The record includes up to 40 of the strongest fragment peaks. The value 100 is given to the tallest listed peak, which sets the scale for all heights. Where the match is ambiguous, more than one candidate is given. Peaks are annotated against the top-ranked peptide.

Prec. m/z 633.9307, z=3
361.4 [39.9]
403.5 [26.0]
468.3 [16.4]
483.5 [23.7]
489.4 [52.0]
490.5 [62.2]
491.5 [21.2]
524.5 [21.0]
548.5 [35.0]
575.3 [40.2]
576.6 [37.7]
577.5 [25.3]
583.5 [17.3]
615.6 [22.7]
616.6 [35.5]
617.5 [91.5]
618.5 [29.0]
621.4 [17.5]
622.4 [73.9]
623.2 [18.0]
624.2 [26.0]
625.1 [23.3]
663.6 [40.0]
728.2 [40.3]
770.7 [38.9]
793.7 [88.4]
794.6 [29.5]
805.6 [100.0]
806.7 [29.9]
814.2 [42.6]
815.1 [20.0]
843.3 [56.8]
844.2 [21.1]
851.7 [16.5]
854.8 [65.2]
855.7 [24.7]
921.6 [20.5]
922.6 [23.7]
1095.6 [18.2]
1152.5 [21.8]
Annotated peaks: 361.4 is y3 +SVR, 489.4 is y4 +Q, 617.5 is y5 +Q, 805.6 is y7 +GM, 403.5 is y7^2, 483.5 is y8^2 +C[+57.0215], 576.6 is y10^2 +DA, 663.6 is y11^2 +C[+71.0371], 728.2 is y12^2 +E, 793.7 is y13^2 +M, 843.3 is y14^2 +V, 575.3 is b5, 468.3 is b8^2 +C[+71.0371]DA, 1095.6 is b9 +C[+57.0215], 548.5 is b9^2, 1152.5 is b10 +G, 770.7 is b13^2 +MQQ, 814.2 is b14^2 +S, 618.5 is y5 13C, 806.7 is y7 13C
Suggested sequence: NTVMEC[+71.0371]DAC[+57.0215]GMQQSVR - moderate

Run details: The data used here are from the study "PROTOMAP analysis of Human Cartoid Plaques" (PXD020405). Sample from Homo sapiens. The sample: material: carotid atherosclerotic plaque tissue; clinical group: carotid atherosclerosis; method: SDS-PAGE in-gel tryptic digest, label-free LC-MS/MS; fraction: gel band 5. Digestion of the proteins employed trypsin. Fragmentation mode: CID. Fragment m/z values are accurate only to about 0.5.